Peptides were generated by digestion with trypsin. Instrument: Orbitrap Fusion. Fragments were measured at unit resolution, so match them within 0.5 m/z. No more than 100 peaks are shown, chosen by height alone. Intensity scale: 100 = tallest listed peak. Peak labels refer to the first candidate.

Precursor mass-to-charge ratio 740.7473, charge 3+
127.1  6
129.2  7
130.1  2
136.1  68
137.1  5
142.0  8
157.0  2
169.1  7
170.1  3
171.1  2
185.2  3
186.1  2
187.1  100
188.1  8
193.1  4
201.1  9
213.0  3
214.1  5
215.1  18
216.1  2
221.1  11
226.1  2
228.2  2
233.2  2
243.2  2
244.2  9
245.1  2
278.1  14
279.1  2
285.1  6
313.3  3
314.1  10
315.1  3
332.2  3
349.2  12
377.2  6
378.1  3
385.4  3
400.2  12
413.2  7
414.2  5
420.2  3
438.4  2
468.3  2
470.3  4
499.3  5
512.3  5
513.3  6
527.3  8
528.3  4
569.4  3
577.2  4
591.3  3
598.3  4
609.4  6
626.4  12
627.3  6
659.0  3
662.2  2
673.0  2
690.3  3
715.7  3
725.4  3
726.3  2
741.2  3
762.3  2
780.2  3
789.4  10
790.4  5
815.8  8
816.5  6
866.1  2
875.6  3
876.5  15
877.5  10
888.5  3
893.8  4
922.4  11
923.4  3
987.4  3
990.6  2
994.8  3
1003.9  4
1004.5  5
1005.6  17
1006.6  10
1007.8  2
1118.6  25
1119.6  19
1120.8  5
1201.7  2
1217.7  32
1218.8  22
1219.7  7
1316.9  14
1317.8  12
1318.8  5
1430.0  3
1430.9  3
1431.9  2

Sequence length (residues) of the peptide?
Its length is 20 residues.

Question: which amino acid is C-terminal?
Lysine, symbol K.

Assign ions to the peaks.
244.2: y2 +PK, 400.2: y3 +R, 201.1: y3++, 513.3: y4 +L, 626.4: y5 +L, 789.4: y6 +Y, 876.5: y7 +S, 1005.6: y8 +E, 1118.6: y9 +L, 1217.7: y10 +V, 1316.9: y11 +V, 659.0: y11++, 715.7: y12++ +L, 780.2: y13++ +E, 815.8: y14++ +A, 922.4: y17++ +GGV, 215.1: b2 +DV, 591.3: b6, 662.2: b7 +A, 673.0: b13++, 226.1: y2-H2O, 187.1: a2, 136.1: immonium Y, 627.3: y5 M+1, 790.4: y6 M+1, 877.5: y7 M+1, 1006.6: y8 M+1, 1119.6: y9 M+1, 1218.8: y10 M+1, 1317.8: y11 M+1

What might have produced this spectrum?
DVYGGVAELVVLESYLLRPK - 99%

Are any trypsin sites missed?
It has none.

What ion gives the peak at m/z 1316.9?
The signal at m/z 1316.9 is annotated y11: the last 11 residues (VVLESYLLRPK), charge 1+.